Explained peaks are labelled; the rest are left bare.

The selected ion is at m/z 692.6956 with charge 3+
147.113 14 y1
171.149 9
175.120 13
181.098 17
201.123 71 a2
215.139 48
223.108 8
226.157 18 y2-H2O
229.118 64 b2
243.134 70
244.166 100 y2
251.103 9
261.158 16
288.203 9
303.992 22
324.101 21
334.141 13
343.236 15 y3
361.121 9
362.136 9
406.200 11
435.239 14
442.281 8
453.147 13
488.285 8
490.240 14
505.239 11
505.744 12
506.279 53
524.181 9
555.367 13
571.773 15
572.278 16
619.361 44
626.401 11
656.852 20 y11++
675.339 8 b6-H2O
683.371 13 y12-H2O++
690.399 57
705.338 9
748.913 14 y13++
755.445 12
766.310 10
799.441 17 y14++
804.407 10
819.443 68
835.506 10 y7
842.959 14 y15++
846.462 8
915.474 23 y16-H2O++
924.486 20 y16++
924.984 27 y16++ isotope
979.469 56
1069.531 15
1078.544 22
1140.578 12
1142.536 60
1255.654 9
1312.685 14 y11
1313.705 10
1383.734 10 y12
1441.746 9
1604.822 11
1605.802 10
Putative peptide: VEYSTLAGEQYHELLVPK
Probability: 99%
Molecular formula: C95H146N22O30; Intensity explained: 34%; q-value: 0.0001; Source protein: Tenascin-R (TNR, E1BKN2); Residues: 626-643; Observed mass: 2075.065 Da

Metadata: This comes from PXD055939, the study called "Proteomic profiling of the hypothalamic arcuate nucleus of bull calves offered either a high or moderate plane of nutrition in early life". The sample was taken from Bos taurus. The sample: material: hypothalamic arcuate nucleus. Cleaved with trypsin. Spectra were recorded on Q Exactive HF using HCD fragmentation.